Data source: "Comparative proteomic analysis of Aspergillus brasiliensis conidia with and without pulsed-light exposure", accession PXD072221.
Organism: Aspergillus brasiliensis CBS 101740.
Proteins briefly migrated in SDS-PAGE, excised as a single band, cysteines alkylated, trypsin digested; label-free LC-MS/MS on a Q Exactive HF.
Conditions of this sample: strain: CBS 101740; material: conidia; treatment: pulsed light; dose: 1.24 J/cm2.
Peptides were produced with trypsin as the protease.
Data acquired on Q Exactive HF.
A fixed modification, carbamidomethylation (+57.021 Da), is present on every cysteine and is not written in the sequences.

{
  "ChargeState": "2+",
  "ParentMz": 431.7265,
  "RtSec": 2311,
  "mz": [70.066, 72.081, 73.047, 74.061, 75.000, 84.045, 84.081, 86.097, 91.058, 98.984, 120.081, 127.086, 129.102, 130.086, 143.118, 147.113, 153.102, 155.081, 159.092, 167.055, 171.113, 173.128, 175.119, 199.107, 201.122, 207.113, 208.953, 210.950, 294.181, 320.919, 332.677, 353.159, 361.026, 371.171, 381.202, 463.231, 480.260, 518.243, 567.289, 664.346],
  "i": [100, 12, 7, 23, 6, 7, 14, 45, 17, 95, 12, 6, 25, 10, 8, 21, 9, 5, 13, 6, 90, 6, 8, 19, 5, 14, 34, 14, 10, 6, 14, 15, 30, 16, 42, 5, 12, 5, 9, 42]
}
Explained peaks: y(1) +K at 147.113, y(2) +F at 294.181, y(3) +W at 480.260, y(4) +S at 567.289, y(5) +P at 664.346, y(5)++ at 332.677, y(6)++ +P at 381.202, b(2) +TP at 199.107, y(1)-H2O at 129.102, y(1)-NH3 at 130.086, y(3)-NH3 at 463.231, a(1) at 74.061, a(2) at 171.113, internal-PSW-H2O at 353.159, internal-PSW at 371.171, internal-PSWF at 518.243, immonium P at 70.066, immonium K-NH3 at 84.081, immonium F at 120.081, immonium W at 159.092
Suggested sequence: TPPSWFK, near certain, 99%
Modifications: none | Theoretical neutral mass: 861.4385 Da | Share of listed intensity explained: 59% | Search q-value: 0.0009 | Organism: Aspergillus brasiliensis | Order taken from the database: none